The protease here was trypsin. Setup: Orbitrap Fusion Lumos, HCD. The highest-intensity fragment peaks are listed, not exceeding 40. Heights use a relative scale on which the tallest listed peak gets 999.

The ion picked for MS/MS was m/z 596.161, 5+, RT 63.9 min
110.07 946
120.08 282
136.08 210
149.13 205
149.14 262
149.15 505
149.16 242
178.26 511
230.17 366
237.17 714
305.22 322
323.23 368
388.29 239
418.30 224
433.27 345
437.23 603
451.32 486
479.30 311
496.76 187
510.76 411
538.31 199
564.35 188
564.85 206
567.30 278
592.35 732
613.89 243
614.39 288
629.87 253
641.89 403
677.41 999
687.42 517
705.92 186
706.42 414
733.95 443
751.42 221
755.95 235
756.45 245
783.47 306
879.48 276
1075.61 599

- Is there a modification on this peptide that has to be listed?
  Yes, specifically a TMTpro tag on the N-terminus, a TMTpro tag on K1, a TMTpro tag on K12 and a TMTpro tag on K15.

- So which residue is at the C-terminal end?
  Lysine [K].

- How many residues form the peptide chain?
  15 residues long.

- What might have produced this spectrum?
  (tmtpro)-K(tmtpro)GYPEVALHFVK(tmtpro)DEK(tmtpro) - 0.99

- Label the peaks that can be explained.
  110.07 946 immonium H
120.08 282 immonium F
136.08 210 immonium Y
149.13 205 ?
149.14 262 ?
149.15 505 ?
149.16 242 ?
178.26 511 ?
230.17 366 ?
237.17 714 ?
305.22 322 cleaved tag
323.23 368 ?
388.29 239 ?
418.30 224 ?
433.27 345 ?
437.23 603 ?
451.32 486 y1
479.30 311 b3²⁺
496.76 187 ?
510.76 411 ?
538.31 199 ?
564.35 188 y4²⁺
564.85 206 y4²⁺ isotope
567.30 278 ?
592.35 732 b5²⁺
613.89 243 y5²⁺
614.39 288 y5²⁺ isotope
629.87 253 ?
641.89 403 b6²⁺
677.41 999 b7²⁺
687.42 517 y6²⁺
705.92 186 ?
706.42 414 ?
733.95 443 b8²⁺
751.42 221 ?
755.95 235 y7²⁺
756.45 245 y7²⁺ isotope
783.47 306 ?
879.48 276 ?
1075.61 599 ?

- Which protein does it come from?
  Coatomer subunit alpha (Copa, Q8CIE6), residues 632 to 646.